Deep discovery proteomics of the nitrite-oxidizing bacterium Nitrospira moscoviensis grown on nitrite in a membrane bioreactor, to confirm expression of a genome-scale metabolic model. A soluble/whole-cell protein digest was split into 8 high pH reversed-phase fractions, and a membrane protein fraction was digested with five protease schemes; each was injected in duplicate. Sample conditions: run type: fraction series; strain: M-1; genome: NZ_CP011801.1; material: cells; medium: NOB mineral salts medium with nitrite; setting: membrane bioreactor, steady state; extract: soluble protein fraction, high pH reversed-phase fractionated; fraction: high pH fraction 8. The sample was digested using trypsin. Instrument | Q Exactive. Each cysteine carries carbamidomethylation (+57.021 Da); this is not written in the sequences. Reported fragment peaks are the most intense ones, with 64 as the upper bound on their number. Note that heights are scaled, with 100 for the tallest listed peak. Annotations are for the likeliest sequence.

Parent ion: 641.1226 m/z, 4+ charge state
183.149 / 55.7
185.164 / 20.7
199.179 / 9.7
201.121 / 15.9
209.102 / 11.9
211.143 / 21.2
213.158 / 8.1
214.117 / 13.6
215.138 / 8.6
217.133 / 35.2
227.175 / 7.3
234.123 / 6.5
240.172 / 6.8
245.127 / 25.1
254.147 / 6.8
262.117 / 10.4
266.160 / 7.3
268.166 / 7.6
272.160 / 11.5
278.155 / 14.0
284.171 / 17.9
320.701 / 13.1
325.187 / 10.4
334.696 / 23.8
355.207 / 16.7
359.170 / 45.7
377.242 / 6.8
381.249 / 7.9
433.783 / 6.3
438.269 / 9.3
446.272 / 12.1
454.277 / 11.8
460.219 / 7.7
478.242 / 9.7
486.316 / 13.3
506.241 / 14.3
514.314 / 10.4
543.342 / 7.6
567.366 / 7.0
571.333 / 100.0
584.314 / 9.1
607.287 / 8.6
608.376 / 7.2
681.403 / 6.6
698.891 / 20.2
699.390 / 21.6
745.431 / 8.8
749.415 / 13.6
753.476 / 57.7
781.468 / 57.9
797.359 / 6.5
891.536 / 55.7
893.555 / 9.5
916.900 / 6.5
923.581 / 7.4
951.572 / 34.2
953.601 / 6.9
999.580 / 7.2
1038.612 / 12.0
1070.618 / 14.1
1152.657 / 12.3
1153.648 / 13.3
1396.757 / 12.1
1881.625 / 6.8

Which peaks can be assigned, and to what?
284.171 y2 +HK
355.207 y3 +A
454.277 y4 +V
567.366 y5 +L
681.403 y6 +N
891.536 y8 +PL
446.272 y8^2
1038.612 y9 +F
1152.657 y10 +N
1396.757 y12 +PF
698.891 y12^2
749.415 y13^2 +T
201.121 b3^2 +RFP
514.314 b4 +I
571.333 b5 +G
334.696 b6^2 +P
781.468 b7 +I
951.572 b9 +LG
266.160 y2-18
486.316 a4
543.342 a5
753.476 a7
923.581 a9
183.149 PI-28 internal
185.164 LV-28 internal
199.179 IL-28 internal
209.102 AH internal
211.143 PI internal
213.158 LV internal
215.138 IT internal
217.133 FP-28 internal
227.175 IL internal
234.123 FN-28 internal
245.127 FP internal
254.147 GIT-18 internal
262.117 FN internal
268.166 PIG internal
272.160 GIT internal
325.187 PLN internal
359.170 PFN internal
381.249 IGPI internal
438.269 PLNL internal
460.219 TPFN internal
506.241 PFNF internal
608.376 PLNLVA internal
699.390 y12^2 13C

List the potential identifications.
  RFPIGPILGITPFNFPLNLVAHK (confidence 99%)

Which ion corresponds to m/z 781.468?
The peak at m/z 781.468 is assigned to b7, which represents the first 7 residues (RFPIGPI), charge 1+.